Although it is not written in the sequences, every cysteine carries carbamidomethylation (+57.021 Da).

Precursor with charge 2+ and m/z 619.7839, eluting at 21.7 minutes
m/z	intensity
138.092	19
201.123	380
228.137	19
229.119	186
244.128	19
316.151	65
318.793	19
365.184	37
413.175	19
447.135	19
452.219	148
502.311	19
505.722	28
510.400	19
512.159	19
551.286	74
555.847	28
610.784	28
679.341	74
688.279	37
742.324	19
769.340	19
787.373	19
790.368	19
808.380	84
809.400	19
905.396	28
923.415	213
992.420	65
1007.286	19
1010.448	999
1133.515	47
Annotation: 365.184: y3 +SMK; 452.219: y4 +S; 551.286: y5 +V; 679.341: y6 +Q; 808.380: y7 +E; 923.415: y8 +D; 1010.448: y9 +S; 505.722: y9^2; 229.119: b2 +DL; 316.151: b3 +S; 688.279: b6 +DEQ; 790.368: y7-18; 905.396: y8-18; 769.340: b7-18; 201.123: a2; 610.784: parent-18^2; 228.137: int QV
ID: DLSDEQVSSMK, confident
Mass error: +2.9 ppm | Explained intensity: 87% | Bond coverage: 7 of 10 | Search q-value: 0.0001 | Residues the ladder does not order: D1-L2, S9-K11

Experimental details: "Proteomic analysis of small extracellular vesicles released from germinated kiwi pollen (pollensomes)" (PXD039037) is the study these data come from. The biological material was derived from Actinidia chinensis. Proteins were digested with trypsin. Data were collected on TripleTOF 6600.